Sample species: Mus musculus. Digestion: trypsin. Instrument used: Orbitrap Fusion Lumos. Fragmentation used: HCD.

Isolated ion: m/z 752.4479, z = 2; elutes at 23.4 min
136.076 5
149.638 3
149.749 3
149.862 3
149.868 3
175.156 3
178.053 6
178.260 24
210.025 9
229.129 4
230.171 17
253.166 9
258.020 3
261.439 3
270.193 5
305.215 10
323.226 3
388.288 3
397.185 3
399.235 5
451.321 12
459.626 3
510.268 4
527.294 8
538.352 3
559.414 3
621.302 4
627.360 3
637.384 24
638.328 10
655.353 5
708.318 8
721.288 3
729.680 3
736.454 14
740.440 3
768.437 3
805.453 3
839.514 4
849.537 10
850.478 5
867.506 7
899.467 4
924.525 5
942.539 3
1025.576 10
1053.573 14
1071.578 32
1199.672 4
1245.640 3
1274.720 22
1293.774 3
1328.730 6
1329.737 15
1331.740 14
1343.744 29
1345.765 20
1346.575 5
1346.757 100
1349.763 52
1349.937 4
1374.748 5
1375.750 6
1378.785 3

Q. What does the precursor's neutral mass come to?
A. 1502.881 Da, which is the difference m/z − 1.00728 multiplied by 2.

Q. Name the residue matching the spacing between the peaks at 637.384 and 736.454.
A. They sit 99.070 apart, and that matches valine (V) (residue mass 99.068).

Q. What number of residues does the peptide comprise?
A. Residues: 10.

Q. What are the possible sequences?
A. LREQQLVGEK[TMTpro]
ID confidence: very strong
Other possibilities: -

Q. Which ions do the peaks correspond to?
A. y3 at 637.384, b9 at 1053.573, y4 at 736.454, y1 at 451.321, tag ion at 305.215, a9 at 1025.576, b5-NH3 at 638.328, y5 at 849.537, b2-NH3 at 253.166, b4 at 527.294, b7 at 867.506, b5 at 655.353, b7-NH3 at 850.478, b2 at 270.193, b3 at 399.235, b8 at 924.525, b4-NH3 at 510.268, a7 at 839.514, a6 at 740.440, b6 at 768.437, a5 at 627.360

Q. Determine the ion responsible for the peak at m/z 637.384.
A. m/z 637.384: y3, the last 3 residues (GEK), charge 1+.

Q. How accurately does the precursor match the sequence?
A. The expected m/z is 752.4443, making the error +4.7 ppm.